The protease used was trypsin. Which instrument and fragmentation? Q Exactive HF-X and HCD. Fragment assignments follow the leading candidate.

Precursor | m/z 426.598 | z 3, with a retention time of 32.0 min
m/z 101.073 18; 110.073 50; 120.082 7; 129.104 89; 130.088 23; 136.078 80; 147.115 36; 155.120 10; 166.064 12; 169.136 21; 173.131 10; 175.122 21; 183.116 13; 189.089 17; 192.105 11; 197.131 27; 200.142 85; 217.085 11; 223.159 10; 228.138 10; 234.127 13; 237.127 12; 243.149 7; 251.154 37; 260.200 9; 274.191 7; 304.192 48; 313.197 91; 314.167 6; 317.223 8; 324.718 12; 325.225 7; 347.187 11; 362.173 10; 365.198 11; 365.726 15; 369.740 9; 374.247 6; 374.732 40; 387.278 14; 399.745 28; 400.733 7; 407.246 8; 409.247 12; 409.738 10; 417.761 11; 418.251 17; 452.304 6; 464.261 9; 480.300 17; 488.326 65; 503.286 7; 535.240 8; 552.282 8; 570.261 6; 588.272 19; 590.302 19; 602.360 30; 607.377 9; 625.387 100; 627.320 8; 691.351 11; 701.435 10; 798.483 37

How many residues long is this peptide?
The peptide is 11 residues long.

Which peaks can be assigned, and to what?
y1 +K	147.115
y2 +L	260.200
y3 +N	374.247
y4 +E	503.286
y5 +V	602.360
y6 +V	701.435
y7 +P	798.483
y7 2+	399.745
b4	480.300
y1-H2O	129.104
y1-NH3	130.088
b3-H2O	325.225
a4	452.304
imm H	110.073

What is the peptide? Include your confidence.
TKLHPVVENLK - confident, 99%